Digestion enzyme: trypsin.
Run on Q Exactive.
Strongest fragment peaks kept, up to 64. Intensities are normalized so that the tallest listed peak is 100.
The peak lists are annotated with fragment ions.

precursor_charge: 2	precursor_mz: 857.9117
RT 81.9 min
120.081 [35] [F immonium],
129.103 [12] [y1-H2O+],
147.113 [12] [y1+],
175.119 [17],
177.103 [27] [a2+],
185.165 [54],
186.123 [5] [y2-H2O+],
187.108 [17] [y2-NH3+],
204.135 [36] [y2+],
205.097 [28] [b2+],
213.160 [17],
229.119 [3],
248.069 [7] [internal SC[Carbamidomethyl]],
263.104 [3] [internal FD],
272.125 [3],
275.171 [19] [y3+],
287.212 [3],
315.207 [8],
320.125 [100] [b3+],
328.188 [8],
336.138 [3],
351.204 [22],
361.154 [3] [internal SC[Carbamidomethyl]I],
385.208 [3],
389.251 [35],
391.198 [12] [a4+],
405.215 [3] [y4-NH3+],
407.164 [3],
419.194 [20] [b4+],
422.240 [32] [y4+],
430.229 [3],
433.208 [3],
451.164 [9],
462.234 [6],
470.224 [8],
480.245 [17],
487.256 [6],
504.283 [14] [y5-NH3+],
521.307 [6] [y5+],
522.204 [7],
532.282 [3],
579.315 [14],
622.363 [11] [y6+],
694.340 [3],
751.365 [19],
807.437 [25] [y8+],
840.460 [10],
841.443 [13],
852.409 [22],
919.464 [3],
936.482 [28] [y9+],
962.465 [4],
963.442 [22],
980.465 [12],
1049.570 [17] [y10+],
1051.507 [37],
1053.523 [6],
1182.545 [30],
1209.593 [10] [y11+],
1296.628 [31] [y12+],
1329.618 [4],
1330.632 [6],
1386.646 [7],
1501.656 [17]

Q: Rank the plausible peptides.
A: GFDVSC[Carbamidomethyl]IEGQTVFAGK
Chance of being right: 99%
Likely co-fragmented peptide: VIDGFMAQTGDVEFGK [z=2] - b2+ (213.160), b3+ (328.188), y3+ (351.204), b4+ (385.208), y4+ (480.245), y5+ (579.315), y6+ (694.340), y7+ (751.365), y8+ (852.409), y9+ (980.465), y10+ (1051.507), y11+ (1182.545), y12+ (1329.618), y13+ (1386.646), y14+ (1501.656)